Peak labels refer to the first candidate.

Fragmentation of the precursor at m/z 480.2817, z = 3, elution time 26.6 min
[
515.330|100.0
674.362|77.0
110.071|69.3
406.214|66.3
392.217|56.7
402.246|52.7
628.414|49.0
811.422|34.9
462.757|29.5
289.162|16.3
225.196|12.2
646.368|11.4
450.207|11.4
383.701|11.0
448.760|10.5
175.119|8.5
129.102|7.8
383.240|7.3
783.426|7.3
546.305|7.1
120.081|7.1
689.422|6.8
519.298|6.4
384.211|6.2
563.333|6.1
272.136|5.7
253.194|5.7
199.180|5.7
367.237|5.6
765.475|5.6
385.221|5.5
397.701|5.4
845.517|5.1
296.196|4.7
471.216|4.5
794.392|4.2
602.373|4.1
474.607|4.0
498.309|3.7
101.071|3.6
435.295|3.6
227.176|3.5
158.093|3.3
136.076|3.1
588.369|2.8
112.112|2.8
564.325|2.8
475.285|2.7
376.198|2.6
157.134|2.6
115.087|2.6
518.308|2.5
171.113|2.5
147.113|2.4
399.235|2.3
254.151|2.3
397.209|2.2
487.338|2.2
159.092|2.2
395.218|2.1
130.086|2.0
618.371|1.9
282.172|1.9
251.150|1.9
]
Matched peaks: {"175.119": "y_1", "289.162": "y_3", "402.246": "y_4", "515.330": "y_5", "628.414": "y_6", "765.475": "y_7", "383.240": "y_7++", "399.235": "b_3", "546.305": "b_4", "674.362": "b_5", "811.422": "b_6", "406.214": "b_6++", "462.757": "b_7++", "519.298": "b_8++", "158.093": "y_1-NH3", "272.136": "y_3-NH3", "385.221": "y_4-NH3", "498.309": "y_5-NH3", "794.392": "b_6-NH3", "397.209": "b_6-H2O++", "397.701": "b_6-NH3++", "518.308": "a_4", "646.368": "a_5", "783.426": "a_6", "474.607": "precursor-NH3+++", "171.113": "int(LG)", "199.180": "int(LL-CO)", "227.176": "int(LL)", "251.150": "int(HL)", "101.071": "imm. Q", "110.071": "imm. H", "120.081": "imm. F"}
Candidate peptides:
#1 LREFQHLLLGGR [99%]
Chemical formula: C65H107N21O16
Monoisotopic mass: 1437.8205 Da
Mass error: +1.9 ppm
Share of listed intensity explained: 75%
Cleavages seen: 8 of 11
Protein match: SAM-dependent methyltransferase (Amuc_2151, B2UPT1)
Taxon: Akkermansia muciniphila
Order not shown by the fragments: L1-E3

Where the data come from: The sample is from Akkermansia muciniphila ATCC BAA-835. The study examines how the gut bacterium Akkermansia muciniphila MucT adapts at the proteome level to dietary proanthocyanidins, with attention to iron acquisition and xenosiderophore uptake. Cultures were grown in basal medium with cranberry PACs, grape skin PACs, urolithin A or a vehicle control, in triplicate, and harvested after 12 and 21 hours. The sample: strain: MucT (ATCC BAA-835); material: cells; medium: basal medium; treatment: vehicle control; time: 21 h. The protein sample was treated with trypsin for digestion. The fragmentation method was HCD, and the measurements were made on Orbitrap Exploris 480.